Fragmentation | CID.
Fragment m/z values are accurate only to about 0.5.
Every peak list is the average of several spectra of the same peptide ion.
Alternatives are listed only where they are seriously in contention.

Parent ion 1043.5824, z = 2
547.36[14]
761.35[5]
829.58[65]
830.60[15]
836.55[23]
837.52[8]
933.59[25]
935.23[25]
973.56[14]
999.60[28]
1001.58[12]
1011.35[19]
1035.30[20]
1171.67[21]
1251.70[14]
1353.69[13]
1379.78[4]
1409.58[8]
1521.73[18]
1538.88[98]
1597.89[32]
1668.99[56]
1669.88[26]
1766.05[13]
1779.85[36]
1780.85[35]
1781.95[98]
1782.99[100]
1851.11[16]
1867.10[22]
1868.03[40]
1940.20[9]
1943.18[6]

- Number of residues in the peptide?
  Residue count: 13.

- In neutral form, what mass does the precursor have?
  The calculation (m/z − 1.00728) × 2 returns 2085.150 Da.

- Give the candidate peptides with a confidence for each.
  (itraq8)-IANILSGNYC(cam)QPK(itraq8) [confident]

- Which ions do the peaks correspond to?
  836.55 y4; 999.60 y5; 1597.89 y11; 1668.99 y12; 829.58 b5; 973.56 b7; 1538.88 b11; 1353.69 y9-NH3; 1521.73 b11-NH3; 830.60 b5 13C; 837.52 y4 13C; 1669.88 y12 13C

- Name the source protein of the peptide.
  PsbP domain-containing protein 6, chloroplastic (PPD6, Q9LXX5), residues 119 to 131.

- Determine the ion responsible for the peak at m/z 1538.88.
  m/z 1538.88, ion b11, the first 11 residues (IANILSGNYCQ), charge 1+.

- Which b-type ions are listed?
  b5, b7 and b11.

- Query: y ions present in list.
  y4, y5, y11 and y12.